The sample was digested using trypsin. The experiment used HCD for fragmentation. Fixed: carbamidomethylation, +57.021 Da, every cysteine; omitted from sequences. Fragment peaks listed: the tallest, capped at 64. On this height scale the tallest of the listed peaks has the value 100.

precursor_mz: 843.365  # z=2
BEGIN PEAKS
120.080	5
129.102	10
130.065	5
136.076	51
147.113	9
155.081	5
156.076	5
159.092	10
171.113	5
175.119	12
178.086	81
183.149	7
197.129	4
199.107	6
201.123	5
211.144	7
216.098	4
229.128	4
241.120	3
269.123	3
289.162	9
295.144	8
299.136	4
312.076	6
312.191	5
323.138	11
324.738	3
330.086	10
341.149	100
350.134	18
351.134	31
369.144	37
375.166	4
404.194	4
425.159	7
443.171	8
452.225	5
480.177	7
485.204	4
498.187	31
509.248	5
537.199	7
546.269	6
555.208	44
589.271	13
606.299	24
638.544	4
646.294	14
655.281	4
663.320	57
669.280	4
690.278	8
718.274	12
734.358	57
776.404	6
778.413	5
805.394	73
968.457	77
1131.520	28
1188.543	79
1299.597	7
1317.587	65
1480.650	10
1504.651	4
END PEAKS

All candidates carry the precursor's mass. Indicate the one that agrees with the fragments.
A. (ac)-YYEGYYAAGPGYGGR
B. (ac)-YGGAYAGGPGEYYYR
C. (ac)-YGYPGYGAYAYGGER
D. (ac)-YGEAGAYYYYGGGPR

A
Matched b and y fragment ions: 17 for A, 2 for B, 2 for C and 3 for D.

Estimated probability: 0.99
Interpreted peaks:
imm(Y) 136.076
internal GP 155.081
y1 175.119
a1 178.086
y3 289.162
a2 341.149
internal YEG 350.134
b2-H2O 351.134
b2 369.144
internal GPGY 375.166
y4 452.225
b3-H2O 480.177
b3 498.187
y5 509.248
b4-H2O 537.199
b4 555.208
y6-NH3 589.271
y6 606.299
y7-NH3 646.294
y7 663.320
a5 690.278
b5 718.274
y8 734.358
y9 805.394
y10 968.457
y11 1131.520
y12 1188.543
y13 1317.587
y14 1480.650